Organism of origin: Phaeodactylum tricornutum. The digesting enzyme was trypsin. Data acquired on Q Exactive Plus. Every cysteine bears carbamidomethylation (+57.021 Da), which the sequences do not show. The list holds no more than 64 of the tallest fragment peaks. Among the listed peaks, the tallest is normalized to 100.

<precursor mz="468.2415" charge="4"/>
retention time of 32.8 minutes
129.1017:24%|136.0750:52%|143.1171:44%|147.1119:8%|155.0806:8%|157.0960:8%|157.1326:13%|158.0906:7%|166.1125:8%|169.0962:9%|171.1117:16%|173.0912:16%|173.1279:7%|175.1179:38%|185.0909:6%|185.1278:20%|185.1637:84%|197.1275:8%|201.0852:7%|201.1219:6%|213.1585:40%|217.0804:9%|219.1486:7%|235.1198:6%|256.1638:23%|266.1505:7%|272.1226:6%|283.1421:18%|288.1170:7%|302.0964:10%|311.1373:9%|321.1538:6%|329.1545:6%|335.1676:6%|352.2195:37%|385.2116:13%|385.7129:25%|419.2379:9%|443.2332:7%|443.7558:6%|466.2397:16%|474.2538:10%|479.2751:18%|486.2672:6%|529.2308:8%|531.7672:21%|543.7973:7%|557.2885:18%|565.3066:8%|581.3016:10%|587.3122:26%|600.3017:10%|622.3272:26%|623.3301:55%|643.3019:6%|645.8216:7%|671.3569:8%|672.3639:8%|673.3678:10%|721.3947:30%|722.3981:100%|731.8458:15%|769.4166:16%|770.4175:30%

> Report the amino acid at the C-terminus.
Arginine (R)

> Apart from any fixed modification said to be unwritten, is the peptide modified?
The answer is no.

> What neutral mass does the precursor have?
Result 1868.937 Da; calc: (m/z − 1.00728) × 4.

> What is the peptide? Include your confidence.
1) AEGRDPASEALLEAERR [0.99]

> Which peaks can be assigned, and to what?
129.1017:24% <none>|136.0750:52% <none>|143.1171:44% <none>|147.1119:8% <none>|155.0806:8% <none>|157.0960:8% <none>|157.1326:13% <none>|158.0906:7% <y1-NH3>|166.1125:8% <y2(2+)>|169.0962:9% <none>|171.1117:16% <none>|173.0912:16% <a2>|173.1279:7% <none>|175.1179:38% <y1>|185.0909:6% <none>|185.1278:20% <none>|185.1637:84% <none>|197.1275:8% <none>|201.0852:7% <b2>|201.1219:6% <none>|213.1585:40% <none>|217.0804:9% <none>|219.1486:7% <none>|235.1198:6% <none>|256.1638:23% <none>|266.1505:7% <y4(2+)>|272.1226:6% <none>|283.1421:18% <none>|288.1170:7% <none>|302.0964:10% <none>|311.1373:9% <none>|321.1538:6% <none>|329.1545:6% <none>|335.1676:6% <none>|352.2195:37% <none>|385.2116:13% <none>|385.7129:25% <none>|419.2379:9% <none>|443.2332:7% <y3-NH3>|443.7558:6% <y7(2+)>|466.2397:16% <none>|474.2538:10% <none>|479.2751:18% <y8(2+)>|486.2672:6% <none>|529.2308:8% <b5>|531.7672:21% <none>|543.7973:7% <y9(2+)>|557.2885:18% <y15(3+)>|565.3066:8% <none>|581.3016:10% <none>|587.3122:26% <y10(2+)>|600.3017:10% <y16(3+)>|622.3272:26% <none>|623.3301:55% <none>|643.3019:6% <none>|645.8216:7% <none>|671.3569:8% <y12(2+)>|672.3639:8% <none>|673.3678:10% <none>|721.3947:30% <none>|722.3981:100% <none>|731.8458:15% <none>|769.4166:16% <none>|770.4175:30% <none>

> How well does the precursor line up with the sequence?
+1.5 ppm, based on a calculated m/z of 468.2408.

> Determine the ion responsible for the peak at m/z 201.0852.
m/z 201.0852: b2, the first 2 residues (AE), charge 1+.